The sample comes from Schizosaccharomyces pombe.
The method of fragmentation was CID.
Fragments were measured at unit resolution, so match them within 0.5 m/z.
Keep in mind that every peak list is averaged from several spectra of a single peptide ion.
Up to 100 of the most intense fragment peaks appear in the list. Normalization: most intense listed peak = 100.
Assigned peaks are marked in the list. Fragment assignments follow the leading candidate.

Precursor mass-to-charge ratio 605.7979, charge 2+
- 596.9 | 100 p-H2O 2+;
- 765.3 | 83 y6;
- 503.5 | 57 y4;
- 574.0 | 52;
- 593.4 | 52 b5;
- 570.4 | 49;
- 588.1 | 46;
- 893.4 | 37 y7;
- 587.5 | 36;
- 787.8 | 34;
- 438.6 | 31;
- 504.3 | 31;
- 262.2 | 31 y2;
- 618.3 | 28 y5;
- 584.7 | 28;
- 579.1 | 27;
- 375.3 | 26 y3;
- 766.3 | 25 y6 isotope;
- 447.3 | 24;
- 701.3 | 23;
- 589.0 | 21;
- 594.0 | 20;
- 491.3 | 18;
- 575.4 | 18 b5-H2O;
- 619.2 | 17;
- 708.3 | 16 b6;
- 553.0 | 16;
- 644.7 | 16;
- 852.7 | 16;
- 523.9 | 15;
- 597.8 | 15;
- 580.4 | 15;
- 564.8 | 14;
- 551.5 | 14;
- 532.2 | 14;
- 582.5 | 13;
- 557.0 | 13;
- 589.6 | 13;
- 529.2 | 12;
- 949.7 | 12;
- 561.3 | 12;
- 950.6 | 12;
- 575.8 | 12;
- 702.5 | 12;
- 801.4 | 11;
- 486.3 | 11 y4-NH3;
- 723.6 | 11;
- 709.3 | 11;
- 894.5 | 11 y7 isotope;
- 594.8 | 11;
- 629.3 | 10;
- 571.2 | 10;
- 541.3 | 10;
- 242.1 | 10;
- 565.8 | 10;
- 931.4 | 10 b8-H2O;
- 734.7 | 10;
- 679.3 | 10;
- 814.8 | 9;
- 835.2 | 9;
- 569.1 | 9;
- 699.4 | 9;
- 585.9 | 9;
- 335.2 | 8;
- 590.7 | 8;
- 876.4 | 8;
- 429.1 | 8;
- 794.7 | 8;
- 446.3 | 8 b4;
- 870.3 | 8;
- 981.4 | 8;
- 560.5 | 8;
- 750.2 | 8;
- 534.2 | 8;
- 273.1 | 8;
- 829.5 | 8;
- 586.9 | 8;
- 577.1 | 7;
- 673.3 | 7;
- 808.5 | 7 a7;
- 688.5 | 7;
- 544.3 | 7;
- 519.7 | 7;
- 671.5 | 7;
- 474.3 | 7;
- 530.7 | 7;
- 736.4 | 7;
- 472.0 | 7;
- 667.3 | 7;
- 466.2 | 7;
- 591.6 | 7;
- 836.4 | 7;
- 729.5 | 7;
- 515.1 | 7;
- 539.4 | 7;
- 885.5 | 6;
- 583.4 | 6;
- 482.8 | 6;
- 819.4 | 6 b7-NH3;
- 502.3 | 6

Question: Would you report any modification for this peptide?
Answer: Yes, record oxidation on M5.

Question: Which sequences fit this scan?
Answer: FGLQM[Oxidation]DQLSR, very high

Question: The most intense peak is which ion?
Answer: m/z 596.9, ion p-H2O 2+, the whole peptide after loss of water.

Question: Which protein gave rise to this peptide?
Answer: Fumarate reductase (osm1, O13755), residues 139 to 148.

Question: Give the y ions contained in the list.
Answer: y2, y3, y4, y5, y6 and y7.

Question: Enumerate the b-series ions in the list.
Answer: b4, b5 and b6.